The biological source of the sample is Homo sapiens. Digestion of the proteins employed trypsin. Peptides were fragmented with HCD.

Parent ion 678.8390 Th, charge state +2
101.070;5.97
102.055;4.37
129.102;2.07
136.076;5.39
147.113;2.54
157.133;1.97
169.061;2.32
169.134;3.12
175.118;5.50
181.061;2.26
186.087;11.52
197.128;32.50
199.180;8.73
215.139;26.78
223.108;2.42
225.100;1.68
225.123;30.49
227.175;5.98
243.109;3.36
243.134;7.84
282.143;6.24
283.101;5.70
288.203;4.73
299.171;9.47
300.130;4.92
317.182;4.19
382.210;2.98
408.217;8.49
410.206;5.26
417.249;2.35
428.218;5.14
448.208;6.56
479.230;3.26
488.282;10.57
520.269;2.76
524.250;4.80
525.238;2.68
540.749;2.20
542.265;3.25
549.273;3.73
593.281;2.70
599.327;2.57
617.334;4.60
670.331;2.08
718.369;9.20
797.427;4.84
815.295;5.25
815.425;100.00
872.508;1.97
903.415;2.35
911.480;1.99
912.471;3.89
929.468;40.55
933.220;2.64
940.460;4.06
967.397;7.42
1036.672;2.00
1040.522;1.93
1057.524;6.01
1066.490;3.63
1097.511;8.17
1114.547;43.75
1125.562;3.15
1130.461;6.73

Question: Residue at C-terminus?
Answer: Arginine (R).

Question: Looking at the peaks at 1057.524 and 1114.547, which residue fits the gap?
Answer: A residue mass of 57.021, that of glycine (G), matches the observed gap of 57.023.

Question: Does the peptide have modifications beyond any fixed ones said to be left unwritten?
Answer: Yes, the peptide is modified: acetylation on the N-terminus.

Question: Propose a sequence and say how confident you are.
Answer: [+42.0106]-SLGQNPTEAELR 99%

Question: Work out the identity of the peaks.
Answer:
101.070: immonium Q
102.055: a1
175.118: y1
186.087: int GQ
215.139: a2
225.123: b2-H2O
243.109: int QN
243.134: b2
282.143: b3-H2O
288.203: y2
299.171: int LGQ
300.130: int GQN
408.217: y7(2+)
410.206: b4-H2O
417.249: y3
428.218: b4
488.282: y4
520.269: y9-H2O(2+)
524.250: b5-H2O
525.238: b5-NH3
542.265: b5
549.273: y10-NH3(2+)
617.334: y5
670.331: p-NH3(2+)
718.369: y6
815.425: y7
929.468: y8
1057.524: y9
1097.511: y10-NH3
1114.547: y10